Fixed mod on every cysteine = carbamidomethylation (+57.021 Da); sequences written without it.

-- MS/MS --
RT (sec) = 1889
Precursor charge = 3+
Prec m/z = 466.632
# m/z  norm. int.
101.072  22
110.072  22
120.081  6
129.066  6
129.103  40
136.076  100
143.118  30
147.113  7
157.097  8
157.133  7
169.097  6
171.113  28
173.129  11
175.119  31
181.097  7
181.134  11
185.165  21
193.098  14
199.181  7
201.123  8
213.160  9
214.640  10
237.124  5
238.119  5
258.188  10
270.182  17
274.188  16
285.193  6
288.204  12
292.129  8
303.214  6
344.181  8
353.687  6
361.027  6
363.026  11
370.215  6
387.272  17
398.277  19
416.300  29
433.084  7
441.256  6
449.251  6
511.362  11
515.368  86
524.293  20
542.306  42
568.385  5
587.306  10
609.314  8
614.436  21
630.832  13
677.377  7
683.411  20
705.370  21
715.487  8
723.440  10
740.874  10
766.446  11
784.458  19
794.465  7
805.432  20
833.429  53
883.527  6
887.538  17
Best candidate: KGVLIGDTVVLRK
How sure: 0.99
Other candidates: n/a
Elemental formula: C63H116N18O17; Bond coverage: 10 of 12; Species: Frankia alni; Observed mass: 1396.874 Da; Residues whose order the peaks leave open: K1-V3
Assigned peaks:
y1-H2O	129.103
y1	147.113
b2-NH3	169.097
y4++	258.188
internal GVL	270.182
b3	285.193
y2	303.214
b4	398.277
y3	416.300
b5	511.362
y4	515.368
b6	568.385
y5	614.436
b7	683.411
y6	715.487
b8-H2O	766.446
b8	784.458
b9	883.527
y8	887.538

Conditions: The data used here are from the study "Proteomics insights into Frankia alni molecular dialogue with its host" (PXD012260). Biological source: Frankia alni ACN14a. Sample conditions: strain: ACN14a. Protease used: trypsin. Which instrument? Q Exactive.